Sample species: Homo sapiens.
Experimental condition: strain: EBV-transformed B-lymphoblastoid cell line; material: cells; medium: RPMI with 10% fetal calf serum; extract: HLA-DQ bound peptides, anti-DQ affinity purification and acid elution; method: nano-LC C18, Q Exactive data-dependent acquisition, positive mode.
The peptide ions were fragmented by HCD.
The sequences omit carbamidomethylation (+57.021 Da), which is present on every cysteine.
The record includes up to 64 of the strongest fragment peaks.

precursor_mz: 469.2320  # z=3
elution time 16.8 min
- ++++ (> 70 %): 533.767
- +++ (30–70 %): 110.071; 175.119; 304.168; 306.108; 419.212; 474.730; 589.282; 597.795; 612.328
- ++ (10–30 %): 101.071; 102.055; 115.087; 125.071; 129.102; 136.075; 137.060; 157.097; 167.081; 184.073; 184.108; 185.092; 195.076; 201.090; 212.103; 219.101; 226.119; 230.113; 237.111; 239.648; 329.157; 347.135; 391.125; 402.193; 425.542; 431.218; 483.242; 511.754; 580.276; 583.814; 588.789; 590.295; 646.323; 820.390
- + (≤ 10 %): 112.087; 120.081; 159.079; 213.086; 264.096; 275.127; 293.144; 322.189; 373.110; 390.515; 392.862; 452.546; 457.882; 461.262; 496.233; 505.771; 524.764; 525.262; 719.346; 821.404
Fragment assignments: y1 +R = 175.12 | y2 +F = 322.19 | y3++ +R = 239.65 | y4++ +E = 304.17 | y6++ +TE = 419.21 | y7++ +Q = 483.24 | y8++ +T = 533.77 | y9++ +Q = 597.80 | y10++ +P = 646.32 | y10+++ = 431.22 | b2 +NP = 212.10 | y3-NH3 = 461.26 | y5-NH3 = 719.35 | y6-NH3 = 820.39 | y7-NH3++ = 474.73 | y8-H2O++ = 524.76 | y9-H2O++ = 588.79 | y9-NH3++ = 589.28 | b2-NH3 = 195.08 | a2 = 184.11 | int. PQ = 226.12 | int. QT = 230.11 | Imm-Q = 101.07 | Imm-E = 102.06 | Imm-R-NH3 = 112.09 | Imm-F = 120.08
Rank 1: NPQTQTEERFR - very strong
Calculated monoisotopic mass: 1404.6746 Da
Taxon: Homo sapiens
Measured neutral mass: 1404.674 Da
Order taken from the database: T6-E7